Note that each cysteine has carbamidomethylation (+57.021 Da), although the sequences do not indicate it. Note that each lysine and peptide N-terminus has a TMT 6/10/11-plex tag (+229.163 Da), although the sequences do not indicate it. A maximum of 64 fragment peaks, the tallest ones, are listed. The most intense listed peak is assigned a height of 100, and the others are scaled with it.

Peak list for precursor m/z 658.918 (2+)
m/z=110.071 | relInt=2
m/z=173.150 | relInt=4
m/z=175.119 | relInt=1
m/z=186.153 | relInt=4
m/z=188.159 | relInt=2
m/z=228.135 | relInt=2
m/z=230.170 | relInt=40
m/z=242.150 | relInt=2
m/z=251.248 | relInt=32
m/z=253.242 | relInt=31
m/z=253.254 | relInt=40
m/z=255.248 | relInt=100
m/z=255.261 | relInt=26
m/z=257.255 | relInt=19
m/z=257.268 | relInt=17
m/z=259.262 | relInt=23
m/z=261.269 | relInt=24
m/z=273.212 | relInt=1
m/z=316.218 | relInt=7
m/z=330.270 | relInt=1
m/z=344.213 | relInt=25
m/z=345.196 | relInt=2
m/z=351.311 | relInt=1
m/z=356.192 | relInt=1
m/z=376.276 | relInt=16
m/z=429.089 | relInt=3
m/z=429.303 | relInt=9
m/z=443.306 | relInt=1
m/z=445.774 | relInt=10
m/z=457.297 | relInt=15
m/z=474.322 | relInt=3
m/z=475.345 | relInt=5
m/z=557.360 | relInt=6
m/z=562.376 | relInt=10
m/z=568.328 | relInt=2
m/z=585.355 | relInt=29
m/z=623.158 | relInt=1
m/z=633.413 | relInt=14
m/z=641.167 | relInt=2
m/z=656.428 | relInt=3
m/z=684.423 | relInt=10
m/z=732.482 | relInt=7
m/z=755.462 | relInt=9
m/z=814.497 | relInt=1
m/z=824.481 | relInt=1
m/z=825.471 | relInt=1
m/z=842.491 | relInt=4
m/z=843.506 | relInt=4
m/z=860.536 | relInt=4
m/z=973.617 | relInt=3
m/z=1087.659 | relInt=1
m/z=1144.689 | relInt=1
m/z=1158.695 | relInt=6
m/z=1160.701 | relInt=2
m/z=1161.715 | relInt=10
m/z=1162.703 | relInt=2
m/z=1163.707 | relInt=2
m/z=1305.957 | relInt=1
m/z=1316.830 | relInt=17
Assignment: NLQVASVK
Confidence: 0.99
Mods: only the fixed ones
Monoisotopic mass: 1315.8229 Da
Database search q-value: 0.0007
From protein: Sterol carrier protein 2 (A0A3Q2CYW3)
Protein positions: 528-535
Termini: one end was not made by the enzyme
Order taken from the database: none
Labelled peaks: intact tag = 230.170; a1+ = 316.218; b1+ = 344.213; y1+ = 376.276; a2+ = 429.303; b2+ = 457.297; y2+ = 475.345; a3+ = 557.360; y3+ = 562.376; b3-NH3+ = 568.328; b3+ = 585.355; y4+ = 633.413; a4+ = 656.428; b4+ = 684.423; y5+ = 732.482; b5+ = 755.462; a6+ = 814.497; b6-H2O+ = 824.481; b6-NH3+ = 825.471; b6+ = 842.491; y6-NH3+ = 843.506; y6+ = 860.536; y7+ = 973.617; precursor+ = 1316.830

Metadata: organism=Cyprinodon variegatus. Sample details: run type: fraction series; material: liver; sex: male; TMT mix: 5 ethinyl estradiol 100 ng/L pools and 5 solvent control (DMSO) pools; time: 7 days exposure. The proteins had been digested by trypsin. The instrument in this experiment was LTQ Orbitrap Elite.